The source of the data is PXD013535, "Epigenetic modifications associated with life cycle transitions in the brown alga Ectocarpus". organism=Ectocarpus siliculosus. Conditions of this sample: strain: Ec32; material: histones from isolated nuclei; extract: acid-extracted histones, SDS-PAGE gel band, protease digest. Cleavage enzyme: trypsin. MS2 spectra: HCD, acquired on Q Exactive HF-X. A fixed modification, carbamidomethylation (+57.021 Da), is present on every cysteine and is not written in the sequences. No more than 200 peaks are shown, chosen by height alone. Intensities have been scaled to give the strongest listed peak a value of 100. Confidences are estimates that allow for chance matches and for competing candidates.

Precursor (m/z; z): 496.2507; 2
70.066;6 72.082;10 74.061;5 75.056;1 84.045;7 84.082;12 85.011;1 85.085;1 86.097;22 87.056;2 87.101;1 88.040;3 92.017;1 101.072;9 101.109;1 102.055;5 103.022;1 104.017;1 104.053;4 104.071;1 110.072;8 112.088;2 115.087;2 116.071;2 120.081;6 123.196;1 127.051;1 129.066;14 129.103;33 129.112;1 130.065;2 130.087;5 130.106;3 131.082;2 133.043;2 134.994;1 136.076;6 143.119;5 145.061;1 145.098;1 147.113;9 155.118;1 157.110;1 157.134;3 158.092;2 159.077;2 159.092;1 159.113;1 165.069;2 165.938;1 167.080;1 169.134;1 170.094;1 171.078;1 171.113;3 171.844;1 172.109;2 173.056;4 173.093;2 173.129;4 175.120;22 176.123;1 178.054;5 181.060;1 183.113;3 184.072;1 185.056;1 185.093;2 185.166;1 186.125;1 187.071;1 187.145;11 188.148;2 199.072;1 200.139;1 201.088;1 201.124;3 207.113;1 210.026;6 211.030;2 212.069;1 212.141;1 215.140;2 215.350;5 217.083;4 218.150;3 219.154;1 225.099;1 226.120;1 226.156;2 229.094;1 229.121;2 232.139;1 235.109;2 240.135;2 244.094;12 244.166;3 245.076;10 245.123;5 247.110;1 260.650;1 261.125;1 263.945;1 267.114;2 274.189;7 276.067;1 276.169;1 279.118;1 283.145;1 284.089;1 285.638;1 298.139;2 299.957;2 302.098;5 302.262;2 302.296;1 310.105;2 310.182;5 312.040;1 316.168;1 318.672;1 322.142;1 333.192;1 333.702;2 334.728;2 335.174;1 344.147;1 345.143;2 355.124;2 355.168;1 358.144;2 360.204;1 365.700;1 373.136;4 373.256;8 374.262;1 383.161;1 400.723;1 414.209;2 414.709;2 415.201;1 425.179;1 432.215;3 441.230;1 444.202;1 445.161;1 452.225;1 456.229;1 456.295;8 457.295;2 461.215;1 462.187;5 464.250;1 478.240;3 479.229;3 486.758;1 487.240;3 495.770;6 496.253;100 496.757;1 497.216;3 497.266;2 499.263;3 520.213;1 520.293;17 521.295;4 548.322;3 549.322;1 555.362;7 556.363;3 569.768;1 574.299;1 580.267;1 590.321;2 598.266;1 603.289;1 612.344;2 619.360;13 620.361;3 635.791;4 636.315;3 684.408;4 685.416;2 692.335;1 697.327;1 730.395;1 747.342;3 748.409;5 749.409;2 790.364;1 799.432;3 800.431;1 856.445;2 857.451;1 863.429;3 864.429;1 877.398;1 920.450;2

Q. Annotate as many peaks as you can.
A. y1 +R (175.120), y2 +V (274.189), y3 +V (373.256), y4 +M(ox) (520.293), y4++ (260.650), y5 +V (619.360), y5++ (310.182), y6 +E (748.409), y7 +D (863.429), y7++ (432.215), y8 +G (920.450), b2 +AG (129.066), b3 +D (244.094), b4 +E (373.136), y1-H2O (157.110), y1-NH3 (158.092), y4-CH4SO (456.295), y5-CH4SO (555.362), y6-CH4SO (684.408), y6-H2O (730.395), y6-H2O++ (365.700), y7-CH4SO (799.432), b4-H2O (355.124), a2 (101.072), a4 (345.143), precursor-CH4SO++ (464.250), precursor-H2O++ (487.240), internal GDE-H2O (284.089), internal GDE (302.098), internal DEV (344.147), imm V (72.082), imm E-H2O (84.045), imm D (88.040), imm E (102.055), imm M (104.053), imm R-NH3 (112.088), imm R (129.112), y1 isotope (176.123), y3 isotope (374.262), y4-CH4SO isotope (457.295), y4 isotope (521.295), y5-CH4SO isotope (556.363), y5 isotope (620.361), y6-CH4SO isotope (685.416), y6 isotope (749.409), y7-CH4SO isotope (800.431), y7 isotope (864.429)

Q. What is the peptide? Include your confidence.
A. {"AGDEVM(ox)VVR": 0.90}

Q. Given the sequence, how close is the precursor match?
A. The computed m/z is 496.2475; the error is therefore +6.5 ppm.

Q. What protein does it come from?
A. 50S ribosomal protein L24, chloroplastic (Esi_0091_0005, D7G8N0), residues 77 to 85.

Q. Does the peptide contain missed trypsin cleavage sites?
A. No site was missed.

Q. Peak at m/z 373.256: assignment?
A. At m/z 373.256 the ion is y3, which denotes the last 3 residues (VVR), charge 1+.